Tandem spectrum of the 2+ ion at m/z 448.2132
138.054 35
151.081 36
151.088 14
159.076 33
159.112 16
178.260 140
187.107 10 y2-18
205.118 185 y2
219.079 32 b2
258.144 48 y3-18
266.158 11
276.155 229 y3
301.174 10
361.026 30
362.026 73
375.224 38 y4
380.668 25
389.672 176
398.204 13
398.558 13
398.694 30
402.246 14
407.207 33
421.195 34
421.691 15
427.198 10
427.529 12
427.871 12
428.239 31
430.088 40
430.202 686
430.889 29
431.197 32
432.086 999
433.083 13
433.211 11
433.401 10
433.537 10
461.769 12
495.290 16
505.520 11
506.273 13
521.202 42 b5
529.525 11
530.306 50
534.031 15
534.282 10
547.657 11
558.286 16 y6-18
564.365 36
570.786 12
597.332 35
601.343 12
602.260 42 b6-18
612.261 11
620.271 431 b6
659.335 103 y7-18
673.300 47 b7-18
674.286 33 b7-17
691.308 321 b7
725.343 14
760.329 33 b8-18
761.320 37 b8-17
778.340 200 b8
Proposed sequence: AM(ox)TSNVASV, probability 99%
PTMs: oxidation on M2
Mass error: +0.2 ppm
Intensity explained: 39%
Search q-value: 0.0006
Taxon: Homo sapiens
Neutral mass: 894.412 Da
Order not fixed by the main ion series: A1-M2, T3-N5

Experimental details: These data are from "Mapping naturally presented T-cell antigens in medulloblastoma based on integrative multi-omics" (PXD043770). Source organism: Homo sapiens. Conditions of this sample: material: brain tumor tissue; clinical group: medulloblastoma; extract: HLA class I immunoprecipitation (W6/32). No digest: the peptides were measured without adding a protease. Mass spectrometer Orbitrap Fusion Lumos, fragmentation CID.